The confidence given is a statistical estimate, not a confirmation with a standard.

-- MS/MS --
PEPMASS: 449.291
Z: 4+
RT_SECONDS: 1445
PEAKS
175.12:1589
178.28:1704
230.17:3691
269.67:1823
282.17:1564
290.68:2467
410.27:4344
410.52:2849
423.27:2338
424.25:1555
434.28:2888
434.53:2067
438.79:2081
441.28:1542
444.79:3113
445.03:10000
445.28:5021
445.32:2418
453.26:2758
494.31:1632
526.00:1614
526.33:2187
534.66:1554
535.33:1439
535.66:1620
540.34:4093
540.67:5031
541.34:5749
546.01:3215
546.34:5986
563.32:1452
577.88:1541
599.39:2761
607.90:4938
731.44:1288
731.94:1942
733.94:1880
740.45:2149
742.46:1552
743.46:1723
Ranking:
1. [TMT6plex]-GHRPLDK[TMT6plex]K[TMT6plex]R - strong
Modifications: a TMT 6/10/11-plex tag on the N-terminus, a TMT 6/10/11-plex tag on K7 and a TMT 6/10/11-plex tag on K8
Calculated monoisotopic mass: 1793.1357 Da
Intensity explained: 39%
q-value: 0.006
Residues the ladder does not order: G1-H2, P4-D6
What each peak is: y1 175.12; tag ion 230.17; b3-NH3^2 282.17; b3^2 290.68; b2 424.25; precursor-H2O^4 444.79; precursor-NH3^4 445.03; precursor-NH3^4+i 445.28; y3^2 445.32; b6^2 453.26; b3-NH3 563.32; y6-NH3^2 599.39; y6^2 607.90

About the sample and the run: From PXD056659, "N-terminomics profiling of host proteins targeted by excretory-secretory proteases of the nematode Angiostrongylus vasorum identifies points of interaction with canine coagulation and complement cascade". The study covers Canis lupus familiaris and Angiostrongylus vasorum. The digesting enzyme was trypsin. The instrument was Orbitrap Fusion Lumos, and the fragmentation method was HCD.